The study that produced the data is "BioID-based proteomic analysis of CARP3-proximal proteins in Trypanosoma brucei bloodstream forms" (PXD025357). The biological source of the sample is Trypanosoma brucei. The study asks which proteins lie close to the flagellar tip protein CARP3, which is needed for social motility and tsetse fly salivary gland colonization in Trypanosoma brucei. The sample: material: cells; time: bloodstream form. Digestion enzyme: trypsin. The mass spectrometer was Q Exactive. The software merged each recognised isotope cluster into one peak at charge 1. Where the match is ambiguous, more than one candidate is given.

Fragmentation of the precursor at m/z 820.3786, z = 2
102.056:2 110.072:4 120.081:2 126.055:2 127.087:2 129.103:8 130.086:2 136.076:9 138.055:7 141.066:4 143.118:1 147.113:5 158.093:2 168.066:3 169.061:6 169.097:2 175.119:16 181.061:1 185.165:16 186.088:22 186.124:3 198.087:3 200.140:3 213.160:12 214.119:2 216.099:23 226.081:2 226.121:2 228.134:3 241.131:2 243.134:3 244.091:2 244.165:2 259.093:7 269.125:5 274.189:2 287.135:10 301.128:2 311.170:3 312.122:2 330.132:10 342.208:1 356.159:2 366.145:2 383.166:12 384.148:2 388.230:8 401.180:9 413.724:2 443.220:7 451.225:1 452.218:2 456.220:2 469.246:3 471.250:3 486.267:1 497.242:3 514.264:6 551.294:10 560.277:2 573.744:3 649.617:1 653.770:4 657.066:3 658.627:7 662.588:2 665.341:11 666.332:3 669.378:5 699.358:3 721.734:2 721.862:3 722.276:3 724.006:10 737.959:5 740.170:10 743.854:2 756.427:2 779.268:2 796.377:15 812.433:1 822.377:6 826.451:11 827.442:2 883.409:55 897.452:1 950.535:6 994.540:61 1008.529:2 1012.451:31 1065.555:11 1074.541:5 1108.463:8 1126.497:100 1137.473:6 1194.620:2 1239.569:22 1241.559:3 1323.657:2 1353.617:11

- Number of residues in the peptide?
  The peptide is 14 residues long.

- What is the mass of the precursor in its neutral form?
  M = (m/z − 1.00728) × 2 = 1638.743 Da.

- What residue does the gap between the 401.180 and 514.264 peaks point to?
  The distance between the peaks is 113.084, which fits the residue mass of leucine or isoleucine (L/I), 113.084.

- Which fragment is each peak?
  y1 at 175.119 | y2 at 274.189 | y3 at 388.230 | y4 at 551.294 | y5 at 665.341 | y6 at 796.377 | y7 at 883.409 | y8 at 1012.451 | y9 at 1126.497 | y10 at 1239.569 | y11 at 1353.617 | b2 at 186.088 | b3 at 287.135 | b4 at 401.180 | b5 at 514.264 | b2-NH3 at 169.061 | b3-H2O at 269.125 | b4-H2O at 383.166 | b4-NH3 at 384.148 | b5-NH3 at 497.242 | a2 at 158.093 | a5 at 486.267 | internal NV-CO at 186.124 | internal NT-H2O at 198.087 | internal NI-CO at 200.140 | internal NV at 214.119 | internal NT at 216.099 | internal NE-H2O at 226.081 | internal NI at 228.134 | internal NE at 244.091 | E immonium at 102.056 | Y immonium at 136.076

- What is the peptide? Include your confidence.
  1) ANTNINESMNYNVR [very strong, 99%]

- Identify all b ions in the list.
  b2, b3, b4 and b5.